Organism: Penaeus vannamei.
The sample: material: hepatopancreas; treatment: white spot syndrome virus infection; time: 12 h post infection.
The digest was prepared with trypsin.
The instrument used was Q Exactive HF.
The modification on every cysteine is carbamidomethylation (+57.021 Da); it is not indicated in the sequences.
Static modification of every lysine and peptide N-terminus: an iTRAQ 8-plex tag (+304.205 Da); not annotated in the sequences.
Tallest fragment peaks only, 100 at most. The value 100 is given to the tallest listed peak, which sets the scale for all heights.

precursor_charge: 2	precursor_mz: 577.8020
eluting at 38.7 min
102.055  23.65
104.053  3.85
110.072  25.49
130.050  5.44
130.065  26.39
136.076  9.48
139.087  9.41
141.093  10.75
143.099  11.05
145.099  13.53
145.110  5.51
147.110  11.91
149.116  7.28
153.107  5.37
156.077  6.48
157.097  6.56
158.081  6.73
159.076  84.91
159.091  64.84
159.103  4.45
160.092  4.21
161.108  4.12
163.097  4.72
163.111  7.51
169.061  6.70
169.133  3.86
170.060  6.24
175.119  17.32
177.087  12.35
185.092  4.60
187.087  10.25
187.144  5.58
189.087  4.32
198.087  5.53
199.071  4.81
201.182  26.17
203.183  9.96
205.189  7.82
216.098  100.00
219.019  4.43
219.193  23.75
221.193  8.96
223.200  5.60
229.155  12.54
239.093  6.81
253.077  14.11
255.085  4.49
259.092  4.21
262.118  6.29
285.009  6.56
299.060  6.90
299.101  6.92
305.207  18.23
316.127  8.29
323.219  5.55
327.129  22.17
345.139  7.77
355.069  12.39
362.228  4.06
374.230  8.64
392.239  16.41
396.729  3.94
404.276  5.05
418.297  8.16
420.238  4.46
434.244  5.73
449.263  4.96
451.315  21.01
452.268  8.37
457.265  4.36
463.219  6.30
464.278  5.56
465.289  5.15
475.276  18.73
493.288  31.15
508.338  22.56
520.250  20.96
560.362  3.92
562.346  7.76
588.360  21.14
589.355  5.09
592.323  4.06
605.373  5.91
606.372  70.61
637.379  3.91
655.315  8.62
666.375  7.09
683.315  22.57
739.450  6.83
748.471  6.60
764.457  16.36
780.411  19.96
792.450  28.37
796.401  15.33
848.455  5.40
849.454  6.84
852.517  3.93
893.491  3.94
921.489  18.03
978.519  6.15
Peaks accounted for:
mz,ion
177.087,y2+
392.239,b1+
493.288,b2+
606.372,b3+
792.450,b4+
921.489,b5+
978.519,b6+
102.055,y1-H2O+
159.076,y2-H2O+
216.098,y3-H2O+
345.139,y4-H2O+
475.276,b2-H2O+
588.360,b3-H2O+
465.289,a2+
764.457,a4+
893.491,a5+
159.091,immonium W
Matches:
#1 STLWEGGT, confident
Calculated mass: 1153.5922 Da; Precursor mass error: -2.4 ppm; Source protein: Arylsulfatase B (C7M84_001990, A0A3R7PWG7); Cleavage: one end was not made by the enzyme; Order not fixed by the main ion series: G7-T8